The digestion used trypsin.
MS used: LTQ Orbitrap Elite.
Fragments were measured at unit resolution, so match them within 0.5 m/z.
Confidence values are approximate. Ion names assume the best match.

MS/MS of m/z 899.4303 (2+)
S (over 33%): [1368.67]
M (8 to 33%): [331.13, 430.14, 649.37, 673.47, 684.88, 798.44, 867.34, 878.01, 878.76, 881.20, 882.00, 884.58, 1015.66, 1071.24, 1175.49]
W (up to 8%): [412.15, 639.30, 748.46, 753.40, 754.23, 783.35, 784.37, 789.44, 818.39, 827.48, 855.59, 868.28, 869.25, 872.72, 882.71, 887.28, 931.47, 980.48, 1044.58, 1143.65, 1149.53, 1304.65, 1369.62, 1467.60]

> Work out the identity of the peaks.
- y(5)+, 639.30
- y(6)+ +D, 754.23
- y(7)+ +L, 867.34
- y(8)+ +I, 980.48
- y(9)+ +Y, 1143.65
- y(11)+ +PQ, 1368.67
- y(11)++, 684.88
- y(12)+ +V, 1467.60
- y(13)++ +Q, 798.44
- b(3)+ +TTQ, 331.13
- b(4)+ +V, 430.14
- b(7)+ +PQY, 818.39
- b(8)+ +I, 931.47
- b(9)+ +L, 1044.58
- y(13)-H2O++, 789.44
- b(4)-H2O+, 412.15
- y(7)+ isotope, 868.28
- y(11)+ isotope, 1369.62

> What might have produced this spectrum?
  TTQVPQYILDDM(ox)TEK 99%

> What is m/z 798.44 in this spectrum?
m/z 798.44 corresponds to y(13)++, i.e. the last 13 residues (QVPQYILDDMTEK), charge 2+.

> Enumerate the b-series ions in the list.
b3, b4, b7, b8 and b9.

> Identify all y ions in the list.
y5, y6, y7, y8, y9, y11, y12 and y13.

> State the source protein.
RNA editing associated helicase 2 (REH2, Q581T1), residues 1368 to 1382.